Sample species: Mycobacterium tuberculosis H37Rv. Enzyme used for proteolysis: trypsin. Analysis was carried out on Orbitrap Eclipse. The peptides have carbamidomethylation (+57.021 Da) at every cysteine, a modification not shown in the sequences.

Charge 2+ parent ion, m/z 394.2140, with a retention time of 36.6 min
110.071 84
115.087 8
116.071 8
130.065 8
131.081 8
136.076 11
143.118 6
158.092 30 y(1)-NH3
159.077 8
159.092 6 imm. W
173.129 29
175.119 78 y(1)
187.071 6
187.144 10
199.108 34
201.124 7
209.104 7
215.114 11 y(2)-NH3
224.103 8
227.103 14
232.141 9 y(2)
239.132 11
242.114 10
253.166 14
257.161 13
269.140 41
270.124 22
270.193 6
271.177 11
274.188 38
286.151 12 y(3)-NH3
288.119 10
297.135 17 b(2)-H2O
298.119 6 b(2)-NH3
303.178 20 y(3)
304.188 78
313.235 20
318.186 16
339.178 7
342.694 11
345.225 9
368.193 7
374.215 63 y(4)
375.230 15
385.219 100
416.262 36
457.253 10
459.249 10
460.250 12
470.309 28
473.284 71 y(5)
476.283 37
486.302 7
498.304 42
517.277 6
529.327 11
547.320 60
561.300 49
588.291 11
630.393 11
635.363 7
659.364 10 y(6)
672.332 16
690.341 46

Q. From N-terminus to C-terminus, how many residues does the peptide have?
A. It has 7 residues.

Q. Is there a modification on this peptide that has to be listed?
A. None to report.

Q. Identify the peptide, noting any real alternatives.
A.
  QWVAAGR (almost certain)
Probably co-isolated: LRDIHATSIR, 3+, precursor 394.56. Ions: 270.193 = b(2), 385.219 = b(3), 476.283 = y(4), 498.304 = b(4), 547.320 = y(5), 635.363 = b(5)